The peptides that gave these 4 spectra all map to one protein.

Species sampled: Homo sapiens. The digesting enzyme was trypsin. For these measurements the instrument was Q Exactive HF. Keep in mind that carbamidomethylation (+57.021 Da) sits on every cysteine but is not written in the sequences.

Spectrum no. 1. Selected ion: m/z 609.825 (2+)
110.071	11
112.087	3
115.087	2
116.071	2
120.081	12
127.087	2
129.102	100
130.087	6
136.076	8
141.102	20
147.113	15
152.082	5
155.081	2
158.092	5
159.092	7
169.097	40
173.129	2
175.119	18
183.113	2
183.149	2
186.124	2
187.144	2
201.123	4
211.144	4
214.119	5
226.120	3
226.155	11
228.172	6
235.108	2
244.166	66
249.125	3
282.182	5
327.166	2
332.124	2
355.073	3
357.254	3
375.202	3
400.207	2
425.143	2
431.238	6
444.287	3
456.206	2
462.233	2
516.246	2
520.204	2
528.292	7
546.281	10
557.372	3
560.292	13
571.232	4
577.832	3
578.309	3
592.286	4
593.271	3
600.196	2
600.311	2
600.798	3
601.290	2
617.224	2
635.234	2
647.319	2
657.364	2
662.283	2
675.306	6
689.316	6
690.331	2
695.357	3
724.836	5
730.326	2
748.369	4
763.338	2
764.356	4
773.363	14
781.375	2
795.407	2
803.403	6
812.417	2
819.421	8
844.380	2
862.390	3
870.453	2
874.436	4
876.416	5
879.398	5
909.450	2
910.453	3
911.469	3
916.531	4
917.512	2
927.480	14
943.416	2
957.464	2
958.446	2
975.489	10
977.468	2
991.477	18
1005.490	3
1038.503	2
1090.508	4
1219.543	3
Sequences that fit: {"VKGDM(ox)DISLPK": "confident, 99%"}
Assigned peaks: y1-H2O at 129.10, y2 at 244.17, y9 at 991.48, y1 at 147.11, y9-CH4SO at 927.48, y10++ at 560.29, y2-H2O at 226.16, b9 at 975.49, y7 at 819.42, y10-CH4SO++ at 528.29, y1-NH3 at 130.09, b2 at 228.17, b2-NH3 at 211.14, y5 at 557.37, y3 at 357.25, b8 at 862.39, y4 at 444.29, y8-CH4SO at 870.45, b6 at 662.28, b9-H2O at 957.46, b8-H2O at 844.38, b9-NH3 at 958.45

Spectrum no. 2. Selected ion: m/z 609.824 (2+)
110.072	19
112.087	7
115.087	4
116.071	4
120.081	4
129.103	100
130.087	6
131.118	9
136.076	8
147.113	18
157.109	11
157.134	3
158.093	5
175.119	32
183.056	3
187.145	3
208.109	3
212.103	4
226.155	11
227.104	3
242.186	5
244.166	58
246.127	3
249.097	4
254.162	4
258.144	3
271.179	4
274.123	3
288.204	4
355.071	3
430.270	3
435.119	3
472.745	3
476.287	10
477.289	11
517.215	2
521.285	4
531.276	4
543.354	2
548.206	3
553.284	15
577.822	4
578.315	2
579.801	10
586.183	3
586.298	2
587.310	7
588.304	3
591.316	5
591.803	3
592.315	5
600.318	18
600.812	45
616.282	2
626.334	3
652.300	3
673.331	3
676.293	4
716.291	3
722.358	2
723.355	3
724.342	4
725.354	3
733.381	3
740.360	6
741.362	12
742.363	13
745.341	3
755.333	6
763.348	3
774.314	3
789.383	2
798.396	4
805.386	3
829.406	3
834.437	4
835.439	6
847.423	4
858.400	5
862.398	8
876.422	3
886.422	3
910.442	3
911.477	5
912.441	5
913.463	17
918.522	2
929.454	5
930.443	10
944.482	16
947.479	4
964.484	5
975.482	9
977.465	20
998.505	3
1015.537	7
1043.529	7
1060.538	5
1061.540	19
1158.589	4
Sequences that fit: {"IKGDM(ox)DISVPK": "confident, 99%"}
Assigned peaks: y1-H2O at 129.10, y2 at 244.17, p-H2O++ at 600.81, y9 at 977.47, y1 at 147.11, y9-CH4SO at 913.46, y10++ at 553.28, y2-H2O at 226.16, b9 at 975.48, y1-NH3 at 130.09, b2 at 242.19, b8-H2O at 858.40, y10-CH4SO++ at 521.29, b6 at 676.29, p-CH4SO++ at 577.82, internal GDM(ox)D at 435.12, b8 at 876.42, y4 at 430.27, y5 at 543.35, b7 at 789.38

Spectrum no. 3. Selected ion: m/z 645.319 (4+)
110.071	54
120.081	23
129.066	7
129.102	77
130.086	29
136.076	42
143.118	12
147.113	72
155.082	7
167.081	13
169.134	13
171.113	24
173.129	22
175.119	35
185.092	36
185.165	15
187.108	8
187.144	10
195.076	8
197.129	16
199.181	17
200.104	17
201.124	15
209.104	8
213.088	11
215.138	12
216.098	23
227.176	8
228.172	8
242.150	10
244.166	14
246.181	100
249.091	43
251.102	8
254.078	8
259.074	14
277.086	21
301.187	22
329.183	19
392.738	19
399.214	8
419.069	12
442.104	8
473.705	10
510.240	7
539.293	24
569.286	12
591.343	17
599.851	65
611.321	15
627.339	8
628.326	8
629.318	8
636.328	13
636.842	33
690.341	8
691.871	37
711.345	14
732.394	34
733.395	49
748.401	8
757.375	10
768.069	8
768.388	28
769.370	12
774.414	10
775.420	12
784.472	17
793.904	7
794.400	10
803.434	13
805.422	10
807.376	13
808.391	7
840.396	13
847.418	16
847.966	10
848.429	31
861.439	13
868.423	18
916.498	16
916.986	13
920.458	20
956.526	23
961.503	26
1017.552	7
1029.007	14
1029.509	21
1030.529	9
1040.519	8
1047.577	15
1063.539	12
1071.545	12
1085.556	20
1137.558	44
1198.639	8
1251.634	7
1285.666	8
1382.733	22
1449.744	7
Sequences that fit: {"M(ox)EGGGAEVHAQLPSLEGDLRGPDVK": "confident, 99%"}
Assigned peaks: y2 at 246.18, y1-H2O at 129.10, y1 at 147.11, imm(H) at 110.07, a2 at 249.09, y13++ at 691.87, y1-NH3 at 130.09, y9 at 956.53, y13 at 1382.73, b2 at 277.09, y10 at 1085.56, y7++ at 392.74, y7 at 784.47, y17++ at 916.50, y17+++ at 611.32, b2-H2O at 259.07, b17++ at 840.40, y15-H2O++ at 803.43, b2-CH4SO at 213.09, y16++ at 847.97, y19++ at 1030.53, p-CH4SO++++ at 629.32, y2-H2O at 228.17, y11 at 1198.64, y14++ at 748.40, y12 at 1285.67, y23+++ at 768.07

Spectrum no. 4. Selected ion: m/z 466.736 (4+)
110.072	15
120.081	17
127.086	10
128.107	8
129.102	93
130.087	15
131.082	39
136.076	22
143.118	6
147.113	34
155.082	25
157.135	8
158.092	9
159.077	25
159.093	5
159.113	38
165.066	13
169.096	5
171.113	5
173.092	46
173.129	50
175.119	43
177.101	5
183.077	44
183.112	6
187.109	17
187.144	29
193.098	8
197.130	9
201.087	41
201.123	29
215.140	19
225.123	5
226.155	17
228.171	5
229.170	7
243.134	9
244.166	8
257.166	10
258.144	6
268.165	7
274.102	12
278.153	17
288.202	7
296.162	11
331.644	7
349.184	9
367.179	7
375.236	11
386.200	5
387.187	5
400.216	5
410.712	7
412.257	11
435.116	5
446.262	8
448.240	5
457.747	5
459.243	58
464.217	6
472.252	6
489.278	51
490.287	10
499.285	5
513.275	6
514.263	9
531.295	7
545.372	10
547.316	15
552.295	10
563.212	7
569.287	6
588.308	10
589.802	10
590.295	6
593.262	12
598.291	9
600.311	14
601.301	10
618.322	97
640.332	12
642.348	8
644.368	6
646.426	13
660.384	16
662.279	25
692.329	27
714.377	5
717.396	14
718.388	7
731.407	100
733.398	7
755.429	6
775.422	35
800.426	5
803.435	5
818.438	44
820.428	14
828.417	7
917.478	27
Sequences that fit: {"VKGDM(ox)DVSVPKVEGEMK": "confident, 99%"}
Assigned peaks: y1-H2O at 129.10, y8++ at 459.24, y1 at 147.11, y6 at 692.33, y8 at 917.48, b6 at 662.28, y2 at 278.15, y1-NH3 at 130.09, y7 at 820.43, y5 at 593.26, y10++ at 552.30, b6++ at 331.64, b3-NH3 at 268.17, y7++ at 410.71, y4 at 464.22, b4 at 400.22, b2 at 228.17

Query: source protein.
Neuroblast differentiation-associated protein AHNAK (AHNAK, Q09666).